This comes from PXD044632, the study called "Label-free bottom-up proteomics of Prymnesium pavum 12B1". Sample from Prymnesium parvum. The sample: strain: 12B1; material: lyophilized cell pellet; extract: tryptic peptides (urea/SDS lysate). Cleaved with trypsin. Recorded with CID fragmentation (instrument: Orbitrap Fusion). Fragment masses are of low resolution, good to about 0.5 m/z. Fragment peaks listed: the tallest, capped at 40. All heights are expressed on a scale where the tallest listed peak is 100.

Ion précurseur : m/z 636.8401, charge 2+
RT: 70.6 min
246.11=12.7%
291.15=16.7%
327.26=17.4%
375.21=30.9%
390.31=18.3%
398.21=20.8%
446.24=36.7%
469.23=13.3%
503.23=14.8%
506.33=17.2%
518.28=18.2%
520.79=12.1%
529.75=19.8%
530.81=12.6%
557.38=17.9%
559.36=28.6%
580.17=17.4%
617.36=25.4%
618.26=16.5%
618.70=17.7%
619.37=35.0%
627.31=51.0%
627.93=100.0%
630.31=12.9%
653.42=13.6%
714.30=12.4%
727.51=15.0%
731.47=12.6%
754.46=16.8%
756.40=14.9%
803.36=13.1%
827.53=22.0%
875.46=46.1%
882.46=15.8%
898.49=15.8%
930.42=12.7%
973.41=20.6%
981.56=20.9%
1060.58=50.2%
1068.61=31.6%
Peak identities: 246.11 = y2; 375.21 = y3; 446.24 = y4; 529.75 = y9 2+; 559.36 = y5; 627.93 = p-H2O 2+; 714.30 = b6; 827.53 = b7; 898.49 = b8; 930.42 = y8
Peptide: LTQEELLAEAR
Conf.: 99%
Molecular formula: C54H93N15O20 | Share of listed intensity explained: 32% | Cleavages seen: 6 of 10 | Protein: Vps72/YL1 C-terminal domain-containing protein (AB1Y20_008253, A0AB34ITT7) | Precursor neutral mass: 1271.666 Da | Order taken from the database: L1-T2, E4-L6, A10-R11